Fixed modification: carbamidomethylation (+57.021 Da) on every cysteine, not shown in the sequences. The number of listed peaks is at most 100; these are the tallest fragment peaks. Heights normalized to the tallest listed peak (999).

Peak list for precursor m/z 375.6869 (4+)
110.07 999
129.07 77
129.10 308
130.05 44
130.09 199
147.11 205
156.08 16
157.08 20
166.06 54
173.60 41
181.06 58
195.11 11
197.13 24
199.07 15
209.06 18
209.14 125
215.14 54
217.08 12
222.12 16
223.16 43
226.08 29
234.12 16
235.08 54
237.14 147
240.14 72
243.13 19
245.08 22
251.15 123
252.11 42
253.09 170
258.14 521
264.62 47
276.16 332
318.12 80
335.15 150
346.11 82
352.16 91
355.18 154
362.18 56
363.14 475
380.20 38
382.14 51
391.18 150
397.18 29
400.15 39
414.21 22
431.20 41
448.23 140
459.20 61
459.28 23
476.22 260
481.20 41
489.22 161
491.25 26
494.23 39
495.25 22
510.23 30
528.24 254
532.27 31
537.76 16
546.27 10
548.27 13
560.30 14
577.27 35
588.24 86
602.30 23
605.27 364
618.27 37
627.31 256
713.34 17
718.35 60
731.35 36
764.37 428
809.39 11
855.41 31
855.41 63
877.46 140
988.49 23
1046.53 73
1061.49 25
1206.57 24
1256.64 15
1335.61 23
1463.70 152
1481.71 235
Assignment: ENHLEIHVHDEK
Confidence: confident
Molecular formula: C64H98N20O22 | Error: +1.4 ppm | Explained intensity: 74% | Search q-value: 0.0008 | Species: Helicobacter pylori | Measured neutral mass: 1498.718 Da | Order not fixed by the main ion series: E1-N2
Interpreted peaks: 110.07 imm. H | 129.10 y1-H2O | 130.09 y1-NH3 | 147.11 y1 | 209.14 int. HV-CO | 215.14 int. LE-CO | 217.08 int. DE-CO | 223.16 int. HL-CO | 226.08 b2-H2O | 237.14 int. HV | 243.13 int. LE | 245.08 int. DE | 251.15 int. HL | 252.11 int. NH | 253.09 int. HD | 258.14 y2-H2O | 264.62 y4++ | 276.16 y2 | 352.16 int. VHD | 362.18 int. HLE-H2O | 363.14 b3-H2O | 380.20 int. HLE | 382.14 int. HDE | 391.18 y3 | 476.22 b4-H2O | 481.20 int. VHDE | 489.22 int. HVHD | 494.23 b4 | 510.23 y4-H2O | 528.24 y4 | 546.27 b9-H2O++ | 560.30 y9++ | 605.27 b5-H2O | 627.31 y5 | 718.35 b6-H2O | 764.37 y6 | 855.41 b7-H2O | 877.46 y7 | 988.49 y8-H2O | 1206.57 b10-H2O | 1256.64 y10 | 1335.61 b11-H2O

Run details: The sample: organism: Helicobacter pylori. The digesting enzyme was trypsin.